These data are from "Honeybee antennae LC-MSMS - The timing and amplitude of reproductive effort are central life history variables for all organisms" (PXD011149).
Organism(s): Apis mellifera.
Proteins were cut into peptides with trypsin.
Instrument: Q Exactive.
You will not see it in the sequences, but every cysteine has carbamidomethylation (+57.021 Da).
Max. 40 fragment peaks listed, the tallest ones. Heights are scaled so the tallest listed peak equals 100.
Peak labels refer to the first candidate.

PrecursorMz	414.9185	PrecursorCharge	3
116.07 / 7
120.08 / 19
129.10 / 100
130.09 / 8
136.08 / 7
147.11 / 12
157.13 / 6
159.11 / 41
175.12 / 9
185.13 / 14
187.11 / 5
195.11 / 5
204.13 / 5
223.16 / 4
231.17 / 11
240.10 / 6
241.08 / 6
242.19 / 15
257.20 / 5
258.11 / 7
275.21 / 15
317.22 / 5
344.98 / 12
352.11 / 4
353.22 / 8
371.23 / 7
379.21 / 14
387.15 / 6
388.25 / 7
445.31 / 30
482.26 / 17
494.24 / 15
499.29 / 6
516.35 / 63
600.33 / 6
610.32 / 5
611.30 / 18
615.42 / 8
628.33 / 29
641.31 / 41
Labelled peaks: 147.11 y1 +K, 275.21 y2 +K, 445.31 y4 +GL, 223.16 y4^2+, 516.35 y5 +A, 615.42 y6 +V, 242.19 b2 +KL, 371.23 b3 +E, 499.29 b4 +Q, 628.33 b5 +E, 129.10 y1-H2O, 130.09 y1-NH3, 257.20 y2-H2O, 353.22 b3-H2O, 482.26 b4-NH3, 610.32 b5-H2O, 611.30 b5-NH3, 600.33 a5, 240.10 internal-EQ-H2O, 258.11 internal-EQ, 387.15 internal-EQE
Call: KLEQEVAGLKK
Chance of being right: 0.99
Also possible: nothing close
Elemental formula: C55H99N15O17; Calculated mass: 1241.7343 Da; Mass error: -0.5 ppm; Matched intensity: 62%; Bonds covered: 8 of 10; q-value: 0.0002; Protein: Myosin heavy chain, muscle isoform X13 (LOC409843, A0A7M7IMM0); Position in protein: 946-956; Organism: Apis mellifera; Measured neutral mass: 1241.734 Da; Stretches of unproven order: K1-L2, G8-L9